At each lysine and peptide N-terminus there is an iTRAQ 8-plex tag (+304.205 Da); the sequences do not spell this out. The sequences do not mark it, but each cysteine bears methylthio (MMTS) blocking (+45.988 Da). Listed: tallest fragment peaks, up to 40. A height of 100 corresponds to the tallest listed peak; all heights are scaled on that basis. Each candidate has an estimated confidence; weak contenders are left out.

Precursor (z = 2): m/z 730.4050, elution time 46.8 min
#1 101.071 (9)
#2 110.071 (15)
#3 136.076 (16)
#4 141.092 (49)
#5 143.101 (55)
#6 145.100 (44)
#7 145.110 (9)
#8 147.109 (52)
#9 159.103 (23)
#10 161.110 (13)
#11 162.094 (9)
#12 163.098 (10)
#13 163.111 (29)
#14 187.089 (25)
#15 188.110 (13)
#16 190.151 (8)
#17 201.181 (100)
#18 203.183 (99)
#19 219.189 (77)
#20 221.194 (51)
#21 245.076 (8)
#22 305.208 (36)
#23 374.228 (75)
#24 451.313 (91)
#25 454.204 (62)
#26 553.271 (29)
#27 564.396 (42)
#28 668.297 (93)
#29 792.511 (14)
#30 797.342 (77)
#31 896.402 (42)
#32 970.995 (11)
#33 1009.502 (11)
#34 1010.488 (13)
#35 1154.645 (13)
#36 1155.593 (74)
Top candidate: CVDEVLK (confidence 99%)
Mods: only the fixed ones; Monoisotopic mass: 1458.8036 Da; Mass error: -5.6 ppm; Explained intensity: 35%; Cleavages seen: 6 of 6; Neutral mass: 1458.795 Da; Residues whose order the peaks leave open: none
Fragment assignments:
305.21 → tag ion
451.31 → y1
454.20 → b1
553.27 → b2
564.40 → y2
668.30 → b3
792.51 → y4
797.34 → b4
896.40 → b5

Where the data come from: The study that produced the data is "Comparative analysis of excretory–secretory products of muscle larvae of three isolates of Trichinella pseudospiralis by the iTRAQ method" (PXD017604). Source species: Trichinella pseudospiralis. Sample conditions: material: excretory-secretory products of muscle larvae; time: muscle larva stage; isolates mixed: USA, Australia, Russia (2 channels each). Proteins were digested with trypsin. Which instrument? Q Exactive.